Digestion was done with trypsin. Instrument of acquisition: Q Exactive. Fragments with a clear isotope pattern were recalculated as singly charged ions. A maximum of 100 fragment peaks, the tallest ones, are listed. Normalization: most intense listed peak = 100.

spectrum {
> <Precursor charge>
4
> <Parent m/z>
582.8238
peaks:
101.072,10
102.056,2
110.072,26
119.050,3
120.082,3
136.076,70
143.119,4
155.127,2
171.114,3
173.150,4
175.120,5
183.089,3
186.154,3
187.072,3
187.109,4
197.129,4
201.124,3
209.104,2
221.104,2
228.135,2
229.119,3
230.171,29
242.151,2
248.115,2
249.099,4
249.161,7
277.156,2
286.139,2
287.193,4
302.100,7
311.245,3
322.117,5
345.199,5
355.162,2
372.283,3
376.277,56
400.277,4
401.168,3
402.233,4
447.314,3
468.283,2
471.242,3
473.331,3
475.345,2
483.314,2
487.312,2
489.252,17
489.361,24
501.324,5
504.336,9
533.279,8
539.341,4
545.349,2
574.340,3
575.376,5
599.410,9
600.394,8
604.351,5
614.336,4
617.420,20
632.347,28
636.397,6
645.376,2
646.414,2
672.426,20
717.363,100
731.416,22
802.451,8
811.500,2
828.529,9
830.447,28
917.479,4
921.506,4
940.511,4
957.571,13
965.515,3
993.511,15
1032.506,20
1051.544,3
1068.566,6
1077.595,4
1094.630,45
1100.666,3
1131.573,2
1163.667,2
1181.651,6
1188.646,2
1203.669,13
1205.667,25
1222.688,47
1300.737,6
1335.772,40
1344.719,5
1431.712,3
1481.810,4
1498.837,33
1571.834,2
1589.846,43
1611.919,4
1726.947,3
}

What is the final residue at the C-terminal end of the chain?
Lysine, symbol K.

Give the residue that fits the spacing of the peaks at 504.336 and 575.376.
That is a gap of 71.040, so it matches alanine (A) (residue mass 71.037).

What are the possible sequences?
[TMT6plex]-DGSLDIYIQHERPAGAK[TMT6plex] (prob. 99%)

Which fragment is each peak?
101.072  immonium Q
102.056  immonium E
110.072  immonium H
136.076  immonium Y
201.124  internal SL
229.119  internal LD
230.171  whole tag
242.151  internal IQ
249.161  internal IY-CO
277.156  internal IY
345.199  b1
376.277  y1
447.314  y2
471.242  b3-H2O
487.312  y3-NH3
489.252  b3
504.336  y3
575.376  y4
672.426  y5
717.363  b5
802.451  a6
811.500  y6-NH3
828.529  y6
830.447  b6
957.571  y7
965.515  a7
993.511  b7
1077.595  y8-NH3
1094.630  y8
1205.667  y9-NH3
1222.688  y9
1335.772  y10
1481.810  y11-NH3
1498.837  y11
1611.919  y12
1726.947  y13

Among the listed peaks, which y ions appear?
y1, y2, y3, y4, y5, y6, y7, y8, y9, y10, y11, y12 and y13.

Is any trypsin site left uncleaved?
No missed cleavages.

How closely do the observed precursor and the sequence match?
Theory gives m/z 582.8233; the error is then +0.9 ppm.